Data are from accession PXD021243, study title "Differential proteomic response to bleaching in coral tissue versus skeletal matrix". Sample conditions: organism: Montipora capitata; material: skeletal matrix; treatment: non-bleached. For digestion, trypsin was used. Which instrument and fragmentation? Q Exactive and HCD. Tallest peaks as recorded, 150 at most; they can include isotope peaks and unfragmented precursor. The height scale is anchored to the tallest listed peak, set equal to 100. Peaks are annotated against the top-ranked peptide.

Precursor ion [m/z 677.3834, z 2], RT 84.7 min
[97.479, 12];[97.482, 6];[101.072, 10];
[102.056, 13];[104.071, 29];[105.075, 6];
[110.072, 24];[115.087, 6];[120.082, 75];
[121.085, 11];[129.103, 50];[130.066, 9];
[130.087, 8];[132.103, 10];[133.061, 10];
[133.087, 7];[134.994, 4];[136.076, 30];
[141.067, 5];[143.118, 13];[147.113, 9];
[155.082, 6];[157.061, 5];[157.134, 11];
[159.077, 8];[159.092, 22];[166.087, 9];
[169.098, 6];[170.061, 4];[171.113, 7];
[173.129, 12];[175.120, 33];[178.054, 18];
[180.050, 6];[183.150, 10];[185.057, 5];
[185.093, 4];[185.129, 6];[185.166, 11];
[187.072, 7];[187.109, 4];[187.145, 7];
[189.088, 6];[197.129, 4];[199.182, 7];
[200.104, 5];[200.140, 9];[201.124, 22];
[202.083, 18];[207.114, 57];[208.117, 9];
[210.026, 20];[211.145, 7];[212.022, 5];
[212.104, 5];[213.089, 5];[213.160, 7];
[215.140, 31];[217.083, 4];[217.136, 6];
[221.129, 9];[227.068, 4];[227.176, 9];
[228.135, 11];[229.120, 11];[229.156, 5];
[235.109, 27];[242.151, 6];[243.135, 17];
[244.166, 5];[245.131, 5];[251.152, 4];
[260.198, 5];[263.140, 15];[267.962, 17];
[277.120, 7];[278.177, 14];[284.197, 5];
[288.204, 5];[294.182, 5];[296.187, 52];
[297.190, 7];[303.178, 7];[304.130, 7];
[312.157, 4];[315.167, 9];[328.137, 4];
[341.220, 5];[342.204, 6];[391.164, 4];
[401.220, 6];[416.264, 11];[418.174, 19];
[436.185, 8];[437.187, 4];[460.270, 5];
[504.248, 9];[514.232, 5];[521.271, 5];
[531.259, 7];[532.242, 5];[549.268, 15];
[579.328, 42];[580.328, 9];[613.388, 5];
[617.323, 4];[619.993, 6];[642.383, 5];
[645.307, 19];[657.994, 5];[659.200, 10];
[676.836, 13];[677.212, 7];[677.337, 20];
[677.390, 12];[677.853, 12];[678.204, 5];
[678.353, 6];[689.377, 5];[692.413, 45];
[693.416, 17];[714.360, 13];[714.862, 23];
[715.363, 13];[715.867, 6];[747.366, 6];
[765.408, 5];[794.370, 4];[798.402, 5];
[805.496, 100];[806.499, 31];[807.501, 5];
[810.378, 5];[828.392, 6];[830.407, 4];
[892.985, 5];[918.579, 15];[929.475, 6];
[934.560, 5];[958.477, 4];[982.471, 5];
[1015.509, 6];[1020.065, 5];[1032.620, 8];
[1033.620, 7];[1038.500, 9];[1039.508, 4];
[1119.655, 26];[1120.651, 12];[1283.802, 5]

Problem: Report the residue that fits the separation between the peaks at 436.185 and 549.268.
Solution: The gap equals 113.083 and corresponds to leucine or isoleucine (L/I), which has a residue mass of 113.084.

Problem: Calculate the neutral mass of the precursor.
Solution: Computed: 1352.752 Da. Method: (m/z − 1.00728) × 2.

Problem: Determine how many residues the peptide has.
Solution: 11 residues long.

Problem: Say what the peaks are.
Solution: 101.072: Imm-Q, 120.082: Imm-F, 121.085: Imm-F M+1, 136.076: Imm-Y, 175.120: y1, 207.114: a2, 208.117: a2 M+1, 235.109: b2, 303.178: y2, 304.130: b3-H2O, 315.167: SNI internal, 341.220: NIL internal, 416.264: y3, 418.174: b4-H2O, 436.185: b4, 437.187: b4 M+1, 521.271: a5, 531.259: b5-H2O, 532.242: b5-NH3, 549.268: b5, 579.328: y4, 580.328: y4 M+1, 692.413: y5, 693.416: y5 M+1, 805.496: y6, 806.499: y6 M+1, 807.501: y6 M+2, 918.579: y7, 1032.620: y8, 1033.620: y8 M+1, 1119.655: y9, 1120.651: y9 M+1

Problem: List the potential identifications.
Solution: SFSNILLYIQR
Conf.: 0.99
Other contenders: none

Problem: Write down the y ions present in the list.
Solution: y1, y2, y3, y4, y5, y6, y7, y8 and y9.